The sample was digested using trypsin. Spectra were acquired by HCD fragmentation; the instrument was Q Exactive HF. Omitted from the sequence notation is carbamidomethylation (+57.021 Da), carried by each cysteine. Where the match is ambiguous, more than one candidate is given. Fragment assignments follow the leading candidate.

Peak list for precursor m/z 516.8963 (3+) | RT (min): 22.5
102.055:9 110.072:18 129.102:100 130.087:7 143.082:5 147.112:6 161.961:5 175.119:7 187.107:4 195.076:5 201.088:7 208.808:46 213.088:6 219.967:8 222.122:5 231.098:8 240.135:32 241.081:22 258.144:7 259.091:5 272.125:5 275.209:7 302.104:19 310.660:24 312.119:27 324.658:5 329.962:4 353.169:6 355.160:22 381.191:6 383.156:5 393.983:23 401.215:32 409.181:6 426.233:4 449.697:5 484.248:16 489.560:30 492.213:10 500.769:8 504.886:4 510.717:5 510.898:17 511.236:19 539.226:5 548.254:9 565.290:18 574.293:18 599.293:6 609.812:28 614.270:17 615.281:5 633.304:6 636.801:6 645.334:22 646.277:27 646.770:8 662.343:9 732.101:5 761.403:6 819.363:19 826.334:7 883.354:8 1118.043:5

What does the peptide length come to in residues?
Residue count: 13.

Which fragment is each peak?
- a1, 102.06
- Imm-H, 110.07
- y1, 175.12
- b2-18, 240.14
- b2, 258.14
- internal DVG, 272.13
- b6-18^2+, 324.66
- b7-18^2+, 353.17
- b3-18, 355.16
- y3, 401.22
- internal DVGH, 409.18
- b9-18^2+, 492.21
- y8^2+, 510.72
- precursor-18^3+, 510.90
- precursor-18^3+ isotope, 511.24
- y9^2+, 539.23
- y4, 548.25
- b11-18^2+, 614.27
- y11^2+, 646.28
- y7-64, 819.36
- y6, 826.33
- y7, 883.35

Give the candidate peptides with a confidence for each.
EKDVGHGYDM(+15.99)PER (prob. 99%)

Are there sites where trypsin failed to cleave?
1 left uncut: after K2.

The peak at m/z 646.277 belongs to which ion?
The annotation at m/z 646.277 is y11^2+, which stands for the last 11 residues (DVGHGYDMPER), charge 2+.

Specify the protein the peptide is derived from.
(thale cress) hypothetical protein (At5g55670, A0A654GBI9), residues 595 to 607 (other genes whose proteins hold it: 2).

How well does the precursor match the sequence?
The calculated m/z comes out at 516.8964, for an error of -0.2 ppm.